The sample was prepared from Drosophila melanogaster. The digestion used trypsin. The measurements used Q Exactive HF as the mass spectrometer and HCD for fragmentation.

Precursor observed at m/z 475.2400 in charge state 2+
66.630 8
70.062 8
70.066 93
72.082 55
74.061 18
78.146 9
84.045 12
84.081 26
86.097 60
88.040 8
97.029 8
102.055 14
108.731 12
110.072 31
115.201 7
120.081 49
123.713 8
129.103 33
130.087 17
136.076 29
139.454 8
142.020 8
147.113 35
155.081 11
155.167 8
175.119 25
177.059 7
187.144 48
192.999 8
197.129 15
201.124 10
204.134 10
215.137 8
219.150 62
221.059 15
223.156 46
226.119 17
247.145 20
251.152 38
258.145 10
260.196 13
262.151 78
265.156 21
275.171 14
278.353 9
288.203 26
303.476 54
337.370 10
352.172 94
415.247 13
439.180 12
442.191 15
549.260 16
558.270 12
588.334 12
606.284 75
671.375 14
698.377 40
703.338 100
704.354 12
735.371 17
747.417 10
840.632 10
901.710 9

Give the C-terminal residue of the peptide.
The residue is arginine (R).

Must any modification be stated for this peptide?
No, there is none to report.

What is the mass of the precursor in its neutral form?
948.465 Da = 2 × (m/z − 1.00728).

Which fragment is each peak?
175.119 (y_1), 262.151 (y_2), 549.260 (y_5), 606.284 (y_6), 703.338 (y_7), 352.172 (y_7²⁺), 247.145 (b_2), 219.150 (a_2), 155.081 (internal PG), 226.119 (internal PGA), 442.191 (internal PGATD), 70.066 (imm. P), 72.082 (imm. V), 74.061 (imm. T), 88.040 (imm. D), 120.081 (imm. F)

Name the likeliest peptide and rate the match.
VFPGATDSR - 98%

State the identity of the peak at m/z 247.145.
m/z 247.145 is identified as b_2, representing the first 2 residues (VF), charge 1+.

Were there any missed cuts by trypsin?
No missed sites.